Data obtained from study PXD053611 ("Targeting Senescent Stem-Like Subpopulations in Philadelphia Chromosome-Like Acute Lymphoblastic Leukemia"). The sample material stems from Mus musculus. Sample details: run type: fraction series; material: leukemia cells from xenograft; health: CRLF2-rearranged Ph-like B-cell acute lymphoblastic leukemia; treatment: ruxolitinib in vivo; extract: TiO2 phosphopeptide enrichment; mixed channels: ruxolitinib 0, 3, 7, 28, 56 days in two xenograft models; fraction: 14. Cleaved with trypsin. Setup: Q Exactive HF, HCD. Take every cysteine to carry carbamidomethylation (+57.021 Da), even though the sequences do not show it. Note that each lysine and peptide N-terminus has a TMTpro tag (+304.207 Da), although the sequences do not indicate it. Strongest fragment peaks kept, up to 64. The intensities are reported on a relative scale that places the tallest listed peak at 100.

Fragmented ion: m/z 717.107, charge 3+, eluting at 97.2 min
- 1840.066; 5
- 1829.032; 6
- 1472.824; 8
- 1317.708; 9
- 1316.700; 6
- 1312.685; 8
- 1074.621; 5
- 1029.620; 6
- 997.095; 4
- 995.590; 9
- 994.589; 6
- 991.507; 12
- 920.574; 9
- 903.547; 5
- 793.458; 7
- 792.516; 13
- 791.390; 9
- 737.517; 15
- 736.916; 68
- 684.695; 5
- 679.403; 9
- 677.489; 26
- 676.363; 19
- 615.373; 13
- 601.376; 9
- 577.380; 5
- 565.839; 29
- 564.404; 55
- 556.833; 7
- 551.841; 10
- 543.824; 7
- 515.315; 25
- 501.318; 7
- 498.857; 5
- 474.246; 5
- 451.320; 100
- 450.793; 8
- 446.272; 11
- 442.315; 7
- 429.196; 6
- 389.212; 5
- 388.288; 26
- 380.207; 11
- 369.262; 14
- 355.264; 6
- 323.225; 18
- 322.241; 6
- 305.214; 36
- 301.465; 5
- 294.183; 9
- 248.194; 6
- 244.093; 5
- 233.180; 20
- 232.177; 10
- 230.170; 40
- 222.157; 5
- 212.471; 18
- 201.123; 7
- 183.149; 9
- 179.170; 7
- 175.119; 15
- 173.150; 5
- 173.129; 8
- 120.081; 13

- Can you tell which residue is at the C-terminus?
  K (lysine).

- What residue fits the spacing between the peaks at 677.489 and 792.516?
  The interval measures 115.027 and matches aspartate (D), residue mass 115.027.

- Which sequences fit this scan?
  KYETVQDILK (0.99)

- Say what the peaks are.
  m/z 173.13: int TV-CO
m/z 201.12: int TV
m/z 244.09: int QD
m/z 305.21: cleaved tag
m/z 369.26: b1 2+
m/z 450.79: b2 2+
m/z 451.32: y1
m/z 501.32: y6-H2O 2+
m/z 515.32: b3 2+
m/z 551.84: y7-H2O 2+
m/z 556.83: b4-H2O 2+
m/z 564.40: y2
m/z 565.84: b4 2+
m/z 615.37: b5 2+
m/z 677.49: y3
m/z 679.40: b6 2+
m/z 736.92: b7 2+
m/z 737.52: b1
m/z 792.52: y4
m/z 793.46: b8 2+
m/z 903.55: y5-NH3
m/z 920.57: y5
m/z 1029.62: b3
m/z 1472.82: b7

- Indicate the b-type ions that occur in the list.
  b1, b2, b3, b4, b5, b6, b7 and b8.

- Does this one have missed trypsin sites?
  Yes: after K1 (1 in all).

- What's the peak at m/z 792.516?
  m/z 792.516: y4, the last 4 residues (DILK), charge 1+.